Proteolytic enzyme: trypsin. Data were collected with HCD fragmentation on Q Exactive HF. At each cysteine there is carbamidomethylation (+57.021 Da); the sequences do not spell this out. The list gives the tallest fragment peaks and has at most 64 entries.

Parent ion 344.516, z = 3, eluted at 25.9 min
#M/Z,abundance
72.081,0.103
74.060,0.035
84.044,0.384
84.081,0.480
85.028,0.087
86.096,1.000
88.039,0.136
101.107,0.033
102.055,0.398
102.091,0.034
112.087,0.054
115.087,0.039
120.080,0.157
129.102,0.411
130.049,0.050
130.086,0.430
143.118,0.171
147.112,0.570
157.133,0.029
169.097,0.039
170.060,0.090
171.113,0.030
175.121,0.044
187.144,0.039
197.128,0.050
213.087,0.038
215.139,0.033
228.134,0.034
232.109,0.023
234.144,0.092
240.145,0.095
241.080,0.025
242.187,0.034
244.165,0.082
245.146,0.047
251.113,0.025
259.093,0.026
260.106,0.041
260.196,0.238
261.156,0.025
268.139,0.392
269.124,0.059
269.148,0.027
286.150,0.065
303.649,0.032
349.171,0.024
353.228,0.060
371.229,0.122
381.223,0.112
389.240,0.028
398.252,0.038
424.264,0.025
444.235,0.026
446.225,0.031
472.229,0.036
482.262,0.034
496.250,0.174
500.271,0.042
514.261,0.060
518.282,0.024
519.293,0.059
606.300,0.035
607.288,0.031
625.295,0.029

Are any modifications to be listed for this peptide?
None.

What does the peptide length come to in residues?
8 amino acid residues.

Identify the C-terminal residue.
That is lysine (K).

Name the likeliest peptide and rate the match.
ERLDEELK [99%]

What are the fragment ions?
74.060 y1^2+; 84.044 E-H2O immonium; 84.081 K-NH3 immonium; 86.096 L/I immonium; 88.039 D immonium; 101.107 K immonium; 102.055 a1; 112.087 R-NH3 immonium; 129.102 y1-H2O; 130.086 y1-NH3; 147.112 y1; 241.080 internal-EE-H2O; 242.187 y2-H2O; 259.093 internal-EE; 260.196 y2; 268.139 b2-H2O; 269.124 b2-NH3; 286.150 b2; 371.229 y3-H2O; 381.223 b3-H2O; 389.240 y3; 496.250 b4-H2O; 500.271 y4-H2O; 514.261 b4; 518.282 y4; 625.295 b5-H2O

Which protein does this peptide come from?
Mitochondrial import inner membrane translocase subunit TIM16 (PAM16, Q9Y3D7, Homo sapiens), residues 103 to 110; it is shared, with other genes numbering 1.

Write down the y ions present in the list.
y1, y2, y3 and y4.